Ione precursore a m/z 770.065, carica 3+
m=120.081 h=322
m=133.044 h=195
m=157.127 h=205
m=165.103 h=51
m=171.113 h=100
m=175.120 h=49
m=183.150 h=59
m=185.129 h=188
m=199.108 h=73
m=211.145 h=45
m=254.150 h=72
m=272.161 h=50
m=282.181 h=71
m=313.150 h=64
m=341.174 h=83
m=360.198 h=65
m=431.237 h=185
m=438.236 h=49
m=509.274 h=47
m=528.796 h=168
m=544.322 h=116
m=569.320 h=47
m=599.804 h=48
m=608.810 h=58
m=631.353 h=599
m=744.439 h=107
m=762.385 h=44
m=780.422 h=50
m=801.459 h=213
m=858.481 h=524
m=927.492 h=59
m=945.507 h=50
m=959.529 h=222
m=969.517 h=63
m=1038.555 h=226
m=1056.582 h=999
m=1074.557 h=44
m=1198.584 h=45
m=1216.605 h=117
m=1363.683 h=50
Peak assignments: immonium F = 120.08, immonium C(cam) = 133.04, int GI = 171.11, y1 = 175.12, int PL-CO = 183.15, b2 = 185.13, int PT = 199.11, int PL = 211.15, b3-H2O = 254.15, b3 = 272.16, int PLA = 282.18, int PTGG = 313.15, y3 = 360.20, y4 = 431.24, b5-H2O = 438.24, y11(2+) = 528.80, y5 = 544.32, y12-H2O(2+) = 599.80, y12(2+) = 608.81, y6 = 631.35, y7 = 744.44, b9-H2O = 780.42, y8 = 801.46, y9 = 858.48, b10-H2O = 927.49, b10 = 945.51, y10 = 959.53, y11 = 1056.58, b11-H2O = 1074.56, y12 = 1216.61, y13 = 1363.68
Suggested sequence: ALSSPLAGTFFC(cam)PTGGISLANAR
ID confidence: secure, 99%
Close rivals: none
Modifications: carbamidomethylation on C12 | Calculated monoisotopic mass: 2307.1682 Da | Matched intensity: 86%

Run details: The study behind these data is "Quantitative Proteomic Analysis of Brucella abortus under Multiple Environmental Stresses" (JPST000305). The biological source of the sample is Brucella abortus. Digestion protease: trypsin. Instrument for these spectra: Q Exactive.